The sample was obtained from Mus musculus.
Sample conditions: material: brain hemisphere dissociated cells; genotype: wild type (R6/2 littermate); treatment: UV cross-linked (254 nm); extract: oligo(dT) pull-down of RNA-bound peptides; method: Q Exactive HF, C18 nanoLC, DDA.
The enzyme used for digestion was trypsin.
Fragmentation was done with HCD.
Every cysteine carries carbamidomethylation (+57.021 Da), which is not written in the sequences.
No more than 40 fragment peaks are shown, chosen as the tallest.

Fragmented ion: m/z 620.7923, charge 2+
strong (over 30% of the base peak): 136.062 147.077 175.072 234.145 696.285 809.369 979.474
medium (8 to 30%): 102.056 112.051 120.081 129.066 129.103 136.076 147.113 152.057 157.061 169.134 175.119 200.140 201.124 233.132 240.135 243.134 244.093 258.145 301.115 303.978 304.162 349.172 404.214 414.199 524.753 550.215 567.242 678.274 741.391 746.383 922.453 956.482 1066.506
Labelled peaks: 147.113: y1 +K, 234.145: y2 +S, 349.172: y3 +D, 567.242: y4 +W(diox), 696.285: y5 +E, 809.369: y6 +L, 922.453: y7 +L, 979.474: y8 +G, 1066.506: y9 +S, 175.072: b2 +SS, 129.103: y1-H2O, 550.215: y4-NH3, 678.274: y5-H2O, 524.753: y9-H2O²⁺, 157.061: b2-H2O, 244.093: b3-H2O, 301.115: b4-H2O, 414.199: b5-H2O, 147.077: a2, 240.135: int SGL-H2O, 243.134: int LE, 258.145: int SGL, 102.056: imm(E)
Match: SSSGLLEW(diox)DSK
Probability: 0.90
Next best: none found
Modifications: dioxidation on W8
Molecular formula: C52H81N13O22
Calculated mass: 1239.5619 Da
Precursor error: +6.6 ppm
Explained intensity: 70%
Bond coverage: 9 of 10
Stretches of unproven order: none